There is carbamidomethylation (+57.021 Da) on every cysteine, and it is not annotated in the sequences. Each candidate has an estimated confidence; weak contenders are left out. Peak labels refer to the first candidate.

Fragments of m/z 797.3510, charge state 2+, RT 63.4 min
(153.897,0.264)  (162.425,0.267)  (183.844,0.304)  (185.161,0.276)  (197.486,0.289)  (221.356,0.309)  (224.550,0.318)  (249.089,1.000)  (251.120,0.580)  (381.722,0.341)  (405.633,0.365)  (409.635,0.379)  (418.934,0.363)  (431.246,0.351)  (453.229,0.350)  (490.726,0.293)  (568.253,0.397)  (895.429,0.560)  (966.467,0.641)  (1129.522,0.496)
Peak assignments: 249.089 [b2]; 966.467 [y8]; 895.429 [y7]; 1129.522 [y9]; 568.253 [y4]; 453.229 [y3]
Peptide: M(ox)TSEYADVLDMFR - confident, 99%
Modified residues: oxidation on M1
Calculated mass: 1592.6851 Da
Error: +1.5 ppm
Share of listed intensity explained: 42%
Bond coverage: 6 of 12
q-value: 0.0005
Source protein: RNA polymerase sigma-F factor (MSMEG_1804, A0QTD8)
Position in protein: 1-13
Taxon: Mycolicibacterium smegmatis
Observed mass: 1592.687 Da

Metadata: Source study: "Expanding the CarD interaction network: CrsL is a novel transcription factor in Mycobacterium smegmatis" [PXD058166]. The sample was prepared from Mycolicibacterium smegmatis. Recorded for this sample: material: cells; genotype: CarD-FLAG; treatment: anhydrotetracycline induction; dose: 1 ng/mL anhydrotetracycline; time: stationary phase (24 h); medium: Middlebrook 7H9 with 0.2% glycerol and 0.05% Tween 80; extract: anti-FLAG immunoprecipitation eluate. For digestion, trypsin was used. Note that the data were acquired on Orbitrap Fusion Lumos with HCD fragmentation.